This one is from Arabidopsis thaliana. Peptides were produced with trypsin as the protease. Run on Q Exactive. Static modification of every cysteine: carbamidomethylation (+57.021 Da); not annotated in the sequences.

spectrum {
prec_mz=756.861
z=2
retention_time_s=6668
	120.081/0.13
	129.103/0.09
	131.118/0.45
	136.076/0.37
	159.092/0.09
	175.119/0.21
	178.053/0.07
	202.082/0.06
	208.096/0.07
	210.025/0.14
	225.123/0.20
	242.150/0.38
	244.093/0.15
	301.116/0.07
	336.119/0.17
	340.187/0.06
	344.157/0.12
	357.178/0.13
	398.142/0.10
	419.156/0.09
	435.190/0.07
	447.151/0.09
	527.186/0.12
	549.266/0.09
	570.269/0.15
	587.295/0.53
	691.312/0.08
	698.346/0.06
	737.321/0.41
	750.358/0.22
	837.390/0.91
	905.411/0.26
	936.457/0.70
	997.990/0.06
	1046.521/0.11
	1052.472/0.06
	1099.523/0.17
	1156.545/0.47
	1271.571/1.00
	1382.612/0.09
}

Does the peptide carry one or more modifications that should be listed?
No modification to report.

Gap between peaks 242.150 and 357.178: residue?
A residue mass of 115.027, that of aspartate (D), matches the observed gap of 115.028.

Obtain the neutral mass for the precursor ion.
That works out to 1511.707 Da: (m/z − 1.00728) × 2.

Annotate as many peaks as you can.
mz,ion
136.076,imm Y
159.092,imm W
175.119,y1
225.123,b2-NH3
242.150,b2
244.093,internal QD
301.116,internal QDG
336.119,internal DGY
357.178,b3
435.190,internal DGYV
570.269,y4-NH3
587.295,y4
691.312,y11-H2O++
750.358,y5
837.390,y6
936.457,y7
1099.523,y8
1156.545,y9
1271.571,y10
1382.612,y11-NH3

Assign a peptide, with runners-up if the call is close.
LQDGYVSYPWER
Conf.: high, 99%
Other candidates: none